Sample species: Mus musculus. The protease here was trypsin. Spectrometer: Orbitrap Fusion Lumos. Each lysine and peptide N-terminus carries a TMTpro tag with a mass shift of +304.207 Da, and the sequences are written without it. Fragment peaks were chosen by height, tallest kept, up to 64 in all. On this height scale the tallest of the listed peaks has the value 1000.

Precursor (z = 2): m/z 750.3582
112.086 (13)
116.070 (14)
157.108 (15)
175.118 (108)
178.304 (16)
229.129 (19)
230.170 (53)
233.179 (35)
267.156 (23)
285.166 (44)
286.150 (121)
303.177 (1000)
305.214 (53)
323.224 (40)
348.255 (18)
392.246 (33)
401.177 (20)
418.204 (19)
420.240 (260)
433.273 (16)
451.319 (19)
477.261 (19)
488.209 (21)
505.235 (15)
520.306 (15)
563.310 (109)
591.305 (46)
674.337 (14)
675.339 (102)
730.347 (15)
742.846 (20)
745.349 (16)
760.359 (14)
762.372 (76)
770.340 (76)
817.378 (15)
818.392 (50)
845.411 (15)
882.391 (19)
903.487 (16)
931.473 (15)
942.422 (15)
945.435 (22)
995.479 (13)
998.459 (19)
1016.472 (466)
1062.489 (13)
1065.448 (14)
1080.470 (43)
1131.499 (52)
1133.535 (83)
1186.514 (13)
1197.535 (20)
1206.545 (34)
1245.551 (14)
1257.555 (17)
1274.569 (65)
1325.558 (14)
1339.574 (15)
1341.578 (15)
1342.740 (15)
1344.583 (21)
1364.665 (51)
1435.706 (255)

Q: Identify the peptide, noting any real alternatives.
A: N[+0.9840]GNM[+15.9949]SGISDQR - very strong, 99%

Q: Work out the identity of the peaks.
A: 112.086 immonium R-NH3, 157.108 y(1)-H2O, 175.118 y(1), 285.166 y(2)-H2O, 286.150 y(2)-NH3, 303.177 y(2), 305.214 tag ion, 392.246 a(1), 401.177 y(3)-NH3, 418.204 y(3), 420.240 b(1), 477.261 b(2), 488.209 y(4)-NH3, 505.235 y(4), 563.310 a(3), 591.305 b(3), 674.337 b(4)-CH4SO, 675.339 y(6), 745.349 y(7)-NH3, 762.372 y(7), 818.392 b(6)-CH4SO, 845.411 y(8)-CH4SO, 882.391 b(6), 931.473 b(7)-CH4SO, 995.479 b(7), 1016.472 y(10)-CH4SO, 1080.470 y(10), 1133.535 b(9)-CH4SO, 1197.535 b(9)

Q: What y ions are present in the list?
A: y1, y2, y3, y4, y6, y7 and y10.

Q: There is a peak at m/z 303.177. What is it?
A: It is y(2) at m/z 303.177: the last 2 residues (QR), charge 1+.